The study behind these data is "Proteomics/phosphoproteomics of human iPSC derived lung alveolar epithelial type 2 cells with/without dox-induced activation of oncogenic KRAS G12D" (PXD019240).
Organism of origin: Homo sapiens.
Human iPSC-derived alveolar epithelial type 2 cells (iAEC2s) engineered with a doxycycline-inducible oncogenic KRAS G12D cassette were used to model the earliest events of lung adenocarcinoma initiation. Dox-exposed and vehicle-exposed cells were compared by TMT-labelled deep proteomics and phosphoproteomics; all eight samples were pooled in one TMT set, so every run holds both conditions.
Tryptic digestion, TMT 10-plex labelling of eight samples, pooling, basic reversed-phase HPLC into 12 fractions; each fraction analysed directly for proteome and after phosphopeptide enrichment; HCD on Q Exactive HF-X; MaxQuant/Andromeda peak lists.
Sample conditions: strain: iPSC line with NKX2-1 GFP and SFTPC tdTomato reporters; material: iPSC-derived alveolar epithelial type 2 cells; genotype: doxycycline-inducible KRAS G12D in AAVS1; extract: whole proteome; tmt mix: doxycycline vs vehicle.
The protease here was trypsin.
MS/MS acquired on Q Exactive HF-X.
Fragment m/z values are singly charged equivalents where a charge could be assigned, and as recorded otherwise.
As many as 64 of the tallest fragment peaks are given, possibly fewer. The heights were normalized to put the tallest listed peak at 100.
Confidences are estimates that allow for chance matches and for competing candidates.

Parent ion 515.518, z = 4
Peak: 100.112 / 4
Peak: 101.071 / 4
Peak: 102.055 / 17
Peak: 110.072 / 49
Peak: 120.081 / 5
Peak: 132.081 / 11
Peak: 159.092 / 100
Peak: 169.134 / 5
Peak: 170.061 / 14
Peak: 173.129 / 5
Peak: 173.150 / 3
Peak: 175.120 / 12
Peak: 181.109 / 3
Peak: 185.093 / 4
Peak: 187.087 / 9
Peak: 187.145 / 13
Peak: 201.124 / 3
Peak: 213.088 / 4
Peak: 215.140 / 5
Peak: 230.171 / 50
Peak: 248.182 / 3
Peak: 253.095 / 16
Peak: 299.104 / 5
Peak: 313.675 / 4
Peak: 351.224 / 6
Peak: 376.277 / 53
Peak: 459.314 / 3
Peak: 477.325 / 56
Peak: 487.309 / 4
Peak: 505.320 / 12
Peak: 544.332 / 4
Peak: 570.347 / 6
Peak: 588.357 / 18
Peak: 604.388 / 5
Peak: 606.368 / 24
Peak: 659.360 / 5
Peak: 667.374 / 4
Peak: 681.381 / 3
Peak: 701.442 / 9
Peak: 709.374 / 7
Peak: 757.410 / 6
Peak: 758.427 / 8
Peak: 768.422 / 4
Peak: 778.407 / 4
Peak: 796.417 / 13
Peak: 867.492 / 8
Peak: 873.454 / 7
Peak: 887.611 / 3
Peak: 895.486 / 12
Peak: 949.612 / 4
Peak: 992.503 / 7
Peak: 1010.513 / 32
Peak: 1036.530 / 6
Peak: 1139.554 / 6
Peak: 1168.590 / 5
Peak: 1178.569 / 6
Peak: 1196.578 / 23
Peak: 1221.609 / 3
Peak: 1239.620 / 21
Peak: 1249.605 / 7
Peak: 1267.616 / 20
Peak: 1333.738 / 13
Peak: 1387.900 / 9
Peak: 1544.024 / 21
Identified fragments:
376.28	y1
477.33	y2
606.37	y3
253.10	b2
667.37	b4
796.42	b5
895.49	b6
1010.51	b7
1139.55	b8
1196.58	b9
1267.62	b10
459.31	y2-H2O
588.36	y3-H2O
778.41	b5-H2O
992.50	b7-H2O
1178.57	b9-H2O
1249.61	b10-H2O
768.42	a5
867.49	a6
1168.59	a9
1239.62	a10
487.31	int(K(tmt)E)
544.33	int(GK(tmt)E)
659.36	int(DGK(tmt)E)
102.06	E immonium
110.07	H immonium
159.09	W immonium
230.17	tag ion
Likeliest peptide: HDGK(tmt)EVDEGAWETK(tmt)
Estimated confidence: high
Bond coverage: 11 of 13
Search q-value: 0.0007
From protein: Protein LYRIC (MTDH, Q86UE4)
Residues: 182-195
Organism: Homo sapiens